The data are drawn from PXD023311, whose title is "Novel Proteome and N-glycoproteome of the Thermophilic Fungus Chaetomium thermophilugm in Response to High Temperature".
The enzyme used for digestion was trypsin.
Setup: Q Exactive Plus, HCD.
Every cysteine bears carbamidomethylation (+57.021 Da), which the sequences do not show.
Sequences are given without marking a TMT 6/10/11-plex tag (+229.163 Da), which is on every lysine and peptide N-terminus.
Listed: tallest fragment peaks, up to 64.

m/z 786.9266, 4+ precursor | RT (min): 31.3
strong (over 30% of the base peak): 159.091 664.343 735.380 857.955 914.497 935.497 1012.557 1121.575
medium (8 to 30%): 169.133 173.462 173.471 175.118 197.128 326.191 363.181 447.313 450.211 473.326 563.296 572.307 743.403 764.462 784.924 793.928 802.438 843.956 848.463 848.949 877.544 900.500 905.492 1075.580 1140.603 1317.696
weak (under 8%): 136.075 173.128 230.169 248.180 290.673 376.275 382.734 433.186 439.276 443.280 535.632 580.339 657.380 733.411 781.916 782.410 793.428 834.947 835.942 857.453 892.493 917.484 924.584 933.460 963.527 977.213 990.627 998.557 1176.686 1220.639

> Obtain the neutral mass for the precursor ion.
3143.677 Da, obtained as 4 × (m/z − 1.00728).

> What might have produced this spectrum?
NVHAIIIGEHGDTQLPVWSLATISGMR
Confidence in the match: almost certain, 99%
Other possibilities: -

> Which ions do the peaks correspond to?
* 175.118 = y1
* 363.181 = y3
* 450.211 = y4
* 563.296 = y5
* 664.343 = y6
* 735.380 = y7
* 848.463 = y8
* 935.497 = y9
* 1121.575 = y10
* 1220.639 = y11
* 1317.696 = y12
* 443.280 = b2
* 580.339 = b3
* 290.673 = b3++
* 326.191 = b4++
* 764.462 = b5
* 382.734 = b5++
* 877.544 = b6
* 439.276 = b6++
* 990.627 = b7
* 1176.686 = b9
* 657.380 = b10++
* 743.403 = b12++
* 793.928 = b13++
* 857.955 = b14++
* 572.307 = b14+++
* 914.497 = b15++
* 1012.557 = b17++
* 433.186 = y4-NH3
* 917.484 = y9-H2O
* 784.924 = b13-H2O++
* 848.949 = b14-H2O++
* 905.492 = b15-H2O++
* 1140.603 = b19-NH3++
* 169.133 = internal PV-CO
* 197.128 = internal PV
* 159.091 = imm. W
* 230.169 = whole tag

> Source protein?
L-lactate dehydrogenase (CTHT_0055530, G0SC13, Chaetomium thermophilum), residues 172 to 198.

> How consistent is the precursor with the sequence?
The theoretical value, m/z 786.9261, yields a relative error of +0.6 ppm.

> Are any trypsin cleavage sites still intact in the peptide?
None.